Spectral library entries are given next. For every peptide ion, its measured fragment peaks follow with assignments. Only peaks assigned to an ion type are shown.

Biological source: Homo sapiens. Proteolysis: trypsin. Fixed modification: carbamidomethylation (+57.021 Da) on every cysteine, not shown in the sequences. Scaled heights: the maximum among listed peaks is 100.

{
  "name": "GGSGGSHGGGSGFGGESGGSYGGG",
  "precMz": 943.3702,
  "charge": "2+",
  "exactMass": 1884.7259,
  "ions": {"133.060": [14, "y_2"], "136.076": [95, "imm Y"], "190.082": [31, "y_3"], "202.083": [23, "b_3"], "308.124": [31, "internal-GSY"], "353.145": [53, "y_4"], "365.143": [18, "internal-GGSY"], "623.247": [23, "b_16++"], "641.255": [27, "y_8"], "657.758": [29, "b_17-H2O++"], "711.273": [16, "b_10"], "723.778": [17, "b_19++"], "780.305": [19, "b_11-H2O"], "798.309": [19, "b_11"], "1002.406": [85, "b_13"], "1059.429": [33, "b_14"], "1116.453": [19, "b_15"], "1245.486": [100, "b_16"], "1389.536": [18, "b_18"], "1446.557": [23, "b_19"], "1515.577": [53, "b_20-H2O"], "1533.582": [47, "b_20"]}
}
Confidence: 0.99